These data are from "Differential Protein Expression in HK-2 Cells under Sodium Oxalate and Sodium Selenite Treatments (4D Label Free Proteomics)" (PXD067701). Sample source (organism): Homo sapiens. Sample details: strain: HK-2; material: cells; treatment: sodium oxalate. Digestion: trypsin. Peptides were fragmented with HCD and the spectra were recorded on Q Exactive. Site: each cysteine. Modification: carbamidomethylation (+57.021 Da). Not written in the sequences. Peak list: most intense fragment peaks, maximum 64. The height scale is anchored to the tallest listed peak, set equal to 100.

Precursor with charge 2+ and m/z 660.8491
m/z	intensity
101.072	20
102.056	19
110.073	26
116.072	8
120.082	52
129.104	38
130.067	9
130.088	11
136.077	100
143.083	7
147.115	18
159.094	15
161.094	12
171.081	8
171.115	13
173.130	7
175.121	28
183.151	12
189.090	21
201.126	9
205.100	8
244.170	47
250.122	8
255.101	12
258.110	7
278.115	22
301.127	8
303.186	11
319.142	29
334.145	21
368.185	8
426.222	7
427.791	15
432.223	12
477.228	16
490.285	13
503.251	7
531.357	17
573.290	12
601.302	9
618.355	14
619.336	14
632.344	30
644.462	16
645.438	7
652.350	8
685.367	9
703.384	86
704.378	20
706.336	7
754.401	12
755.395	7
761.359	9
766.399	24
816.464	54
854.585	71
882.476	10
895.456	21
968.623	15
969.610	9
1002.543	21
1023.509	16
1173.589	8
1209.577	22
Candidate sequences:
1) FGNWLATVEQR [99%]
Modified residues: none; Chemical formula: C60H89N17O17; Mass error: +16.2 ppm; Intensity explained: 33%; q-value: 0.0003; From protein: WD repeat-containing protein 75 (WDR75, Q8IWA0); Termini: one end was not made by the enzyme; Order not shown by the fragments: T7-V8
Fragment matches:
immonium Q 101.072
immonium E 102.056
immonium F 120.082
immonium W 159.094
y(1) 175.121
b(2) 205.100
b(3)-H2O 301.127
y(2) 303.186
b(3) 319.142
y(3) 432.223
y(5) 632.344
y(6)-H2O 685.367
y(6) 703.384
y(7) 816.464
y(8) 1002.543
y(10) 1173.589